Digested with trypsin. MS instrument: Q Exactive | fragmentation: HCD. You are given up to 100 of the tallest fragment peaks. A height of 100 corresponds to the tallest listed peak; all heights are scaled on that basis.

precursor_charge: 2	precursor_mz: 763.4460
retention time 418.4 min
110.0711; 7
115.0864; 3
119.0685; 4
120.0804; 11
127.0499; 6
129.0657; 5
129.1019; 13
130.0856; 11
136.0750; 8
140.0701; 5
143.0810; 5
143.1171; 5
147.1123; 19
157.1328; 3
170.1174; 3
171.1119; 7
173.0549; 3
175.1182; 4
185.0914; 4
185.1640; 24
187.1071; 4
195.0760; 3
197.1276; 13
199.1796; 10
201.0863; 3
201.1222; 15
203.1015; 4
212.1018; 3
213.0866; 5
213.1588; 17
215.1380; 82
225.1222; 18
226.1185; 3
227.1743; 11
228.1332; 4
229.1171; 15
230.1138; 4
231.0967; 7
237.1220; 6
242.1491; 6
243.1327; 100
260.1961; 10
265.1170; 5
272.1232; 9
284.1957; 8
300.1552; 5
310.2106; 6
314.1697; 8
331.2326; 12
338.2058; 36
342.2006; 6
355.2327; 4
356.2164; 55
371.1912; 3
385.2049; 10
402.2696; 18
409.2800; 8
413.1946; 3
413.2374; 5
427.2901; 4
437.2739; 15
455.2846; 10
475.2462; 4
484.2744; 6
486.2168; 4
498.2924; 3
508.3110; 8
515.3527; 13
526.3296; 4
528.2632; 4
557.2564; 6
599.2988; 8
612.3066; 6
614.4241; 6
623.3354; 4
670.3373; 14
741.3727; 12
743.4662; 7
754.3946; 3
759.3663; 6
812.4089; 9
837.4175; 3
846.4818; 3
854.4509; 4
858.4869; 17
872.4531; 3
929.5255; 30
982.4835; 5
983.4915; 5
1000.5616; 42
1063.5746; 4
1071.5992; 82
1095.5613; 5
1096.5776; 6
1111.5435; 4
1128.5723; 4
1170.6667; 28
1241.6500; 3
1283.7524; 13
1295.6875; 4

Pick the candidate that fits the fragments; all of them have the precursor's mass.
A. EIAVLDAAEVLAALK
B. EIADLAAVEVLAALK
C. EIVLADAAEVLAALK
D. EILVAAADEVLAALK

It's D: EILVAAADEVLAALK. Matching b and y ions: 13 for A, 10 for B, 14 for C and 16 for D.

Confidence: 99%
Annotation:
| m/z | ion |
|---|---|
| 147.1123 | y1+ |
| 260.1961 | y2+ |
| 331.2326 | y3+ |
| 402.2696 | y4+ |
| 515.3527 | y5+ |
| 614.4241 | y6+ |
| 743.4662 | y7+ |
| 858.4869 | y8+ |
| 929.5255 | y9+ |
| 1000.5616 | y10+ |
| 1071.5992 | y11+ |
| 1170.6667 | y12+ |
| 1283.7524 | y13+ |
| 243.1327 | b2+ |
| 356.2164 | b3+ |
| 455.2846 | b4+ |
| 129.1019 | y1-H2O+ |
| 130.0856 | y1-NH3+ |
| 225.1222 | b2-H2O+ |
| 338.2058 | b3-H2O+ |
| 437.2739 | b4-H2O+ |
| 508.3110 | b5-H2O+ |
| 215.1380 | a2+ |
| 427.2901 | a4+ |
| 115.0864 | int. AA-CO |
| 143.0810 | int. AA |
| 143.1171 | int. VA-CO |
| 171.1119 | int. VA |
| 185.1640 | int. LV-CO |
| 199.1796 | int. IL-CO |
| 201.1222 | int. EV-CO |
| 213.1588 | int. LV |
| 227.1743 | int. IL |
| 229.1171 | int. EV |
| 242.1491 | int. VAA |
| 284.1957 | int. LVA |
| 342.2006 | int. EVL |
| 355.2327 | int. LVAA |
| 413.2374 | int. EVLA |